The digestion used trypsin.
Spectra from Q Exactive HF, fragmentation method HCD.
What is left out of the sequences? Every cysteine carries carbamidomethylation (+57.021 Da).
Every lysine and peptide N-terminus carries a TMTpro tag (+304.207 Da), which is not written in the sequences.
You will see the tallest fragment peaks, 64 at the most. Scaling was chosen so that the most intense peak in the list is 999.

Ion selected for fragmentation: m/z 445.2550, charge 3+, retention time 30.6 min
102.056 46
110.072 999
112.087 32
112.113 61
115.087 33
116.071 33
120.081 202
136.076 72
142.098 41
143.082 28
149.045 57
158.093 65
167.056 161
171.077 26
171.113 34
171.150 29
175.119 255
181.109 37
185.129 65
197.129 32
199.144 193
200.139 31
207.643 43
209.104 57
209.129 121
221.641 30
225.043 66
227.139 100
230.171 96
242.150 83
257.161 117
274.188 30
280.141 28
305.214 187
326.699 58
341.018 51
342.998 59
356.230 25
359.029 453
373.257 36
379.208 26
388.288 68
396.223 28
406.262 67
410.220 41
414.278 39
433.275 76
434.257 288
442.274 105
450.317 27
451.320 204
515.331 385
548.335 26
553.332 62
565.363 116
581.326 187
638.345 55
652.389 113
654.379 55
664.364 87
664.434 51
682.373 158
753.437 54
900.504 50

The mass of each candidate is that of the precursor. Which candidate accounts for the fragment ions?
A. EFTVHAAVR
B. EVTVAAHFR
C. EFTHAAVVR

Answer: C

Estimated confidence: confident, 99%
Peak identities:
175.12: y1
274.19: y2
373.26: y3
515.33: y5
652.39: y6
326.70: y6^2
753.44: y7
900.50: y8
434.26: b1
581.33: b2
682.37: b3
410.22: b4^2
158.09: y1-NH3
257.16: y2-NH3
356.23: y3-NH3
664.36: b3-H2O
406.26: a1
553.33: a2
654.38: a3
115.09: int AA-CO
143.08: int AA
171.11: int AV
171.15: int VV-CO
181.11: int HA-CO
199.14: int VV
209.10: int HA
242.15: int AAV
280.14: int HAA
379.21: int HAAV
102.06: E immonium
110.07: H immonium
112.09: R-NH3 immonium
120.08: F immonium
305.21: whole tag